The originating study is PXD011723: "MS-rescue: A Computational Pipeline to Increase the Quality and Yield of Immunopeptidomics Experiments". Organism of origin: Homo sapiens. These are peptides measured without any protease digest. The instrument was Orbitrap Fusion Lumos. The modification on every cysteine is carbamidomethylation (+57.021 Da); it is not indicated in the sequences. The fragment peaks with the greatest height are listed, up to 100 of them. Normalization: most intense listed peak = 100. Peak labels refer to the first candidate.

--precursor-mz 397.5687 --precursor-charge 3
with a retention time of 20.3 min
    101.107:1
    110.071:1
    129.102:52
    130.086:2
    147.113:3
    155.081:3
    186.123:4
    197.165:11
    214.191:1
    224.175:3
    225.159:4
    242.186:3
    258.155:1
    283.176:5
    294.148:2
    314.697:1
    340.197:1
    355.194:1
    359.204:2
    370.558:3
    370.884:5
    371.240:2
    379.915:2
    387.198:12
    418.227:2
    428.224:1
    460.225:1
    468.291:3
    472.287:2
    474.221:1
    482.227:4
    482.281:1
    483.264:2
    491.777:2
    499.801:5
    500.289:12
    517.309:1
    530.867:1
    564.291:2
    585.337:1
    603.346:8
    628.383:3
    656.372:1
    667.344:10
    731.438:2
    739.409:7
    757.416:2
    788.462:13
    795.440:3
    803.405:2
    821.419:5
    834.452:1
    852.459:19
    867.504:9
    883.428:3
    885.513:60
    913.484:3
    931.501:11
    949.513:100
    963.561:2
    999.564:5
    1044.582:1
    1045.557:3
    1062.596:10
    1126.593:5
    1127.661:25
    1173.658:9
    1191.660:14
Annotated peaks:
y9	949.51
y9-CH4SO	885.51
y1-H2O	129.10
y8	852.46
y8-CH4SO	788.46
y9-H2O	931.50
y6	667.34
y10	1062.60
y6-CH4SO	603.35
internal PGK	283.18
y4	482.23
b2-NH3	225.16
y1	147.11
b2	242.19
y7	795.44
internal PGKGK	468.29
b2-H2O	224.18
internal GKGK	371.24
y4-CH4SO	418.23
y7-CH4SO	731.44
y1-NH3	130.09
y2	294.15
internal PGKG	340.20
a1	101.11
b10	1044.58
a2	214.19
y8-H2O	834.45
Potential peptides: {"KLPGKGKSTM[+15.9949]K": 0.99}
Formula: C51H95N15O15S
Error: -0.8 ppm
Bond coverage: 8 of 10
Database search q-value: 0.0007
Protein: Heterochromatin protein 1-binding protein 3 (HP1BP3, Q5SSJ5)
Protein's organism: Homo sapiens
Observed mass: 1189.684 Da
Stretches of unproven order: G6-K7, S8-T9